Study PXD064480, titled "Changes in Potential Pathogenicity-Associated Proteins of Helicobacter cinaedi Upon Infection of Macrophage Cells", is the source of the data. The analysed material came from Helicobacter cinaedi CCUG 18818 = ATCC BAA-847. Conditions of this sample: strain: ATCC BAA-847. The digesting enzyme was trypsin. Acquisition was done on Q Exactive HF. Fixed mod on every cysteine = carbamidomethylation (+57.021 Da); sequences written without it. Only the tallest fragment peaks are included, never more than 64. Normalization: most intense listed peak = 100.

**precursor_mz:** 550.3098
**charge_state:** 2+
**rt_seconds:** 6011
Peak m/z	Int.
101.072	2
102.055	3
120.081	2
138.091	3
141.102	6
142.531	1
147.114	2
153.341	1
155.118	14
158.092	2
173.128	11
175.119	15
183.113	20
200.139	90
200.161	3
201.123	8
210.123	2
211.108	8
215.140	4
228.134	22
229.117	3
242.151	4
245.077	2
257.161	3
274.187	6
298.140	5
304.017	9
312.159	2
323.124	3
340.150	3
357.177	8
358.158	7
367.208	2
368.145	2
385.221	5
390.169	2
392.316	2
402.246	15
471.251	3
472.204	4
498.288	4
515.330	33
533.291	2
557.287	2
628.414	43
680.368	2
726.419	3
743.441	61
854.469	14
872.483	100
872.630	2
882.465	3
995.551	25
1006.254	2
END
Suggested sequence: NLEDILQVR
Estimated confidence: 99%
Modifications: none; Chemical formula: C47H82N14O16; Calculated mass: 1098.6033 Da; Explained intensity: 77%; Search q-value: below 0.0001; Measured neutral mass: 1098.605 Da; Order not fixed by the main ion series: N1-L2
Peak annotations: [(101.072, "immonium Q"), (102.055, "immonium E"), (158.092, "y1-NH3"), (175.119, "y1"), (200.139, "a2"), (201.123, "internal DI-CO"), (210.123, "b2-H2O"), (211.108, "b2-NH3"), (228.134, "b2"), (229.117, "internal DI"), (242.151, "internal LQ"), (245.077, "internal ED"), (257.161, "y2-NH3"), (274.187, "y2"), (340.150, "b3-NH3"), (357.177, "b3"), (358.158, "internal LED"), (385.221, "y3-NH3"), (402.246, "y3"), (472.204, "b4"), (515.330, "y4"), (628.414, "y5"), (680.368, "b6-H2O"), (726.419, "y6-NH3"), (743.441, "y6"), (854.469, "y7-H2O"), (872.483, "y7")]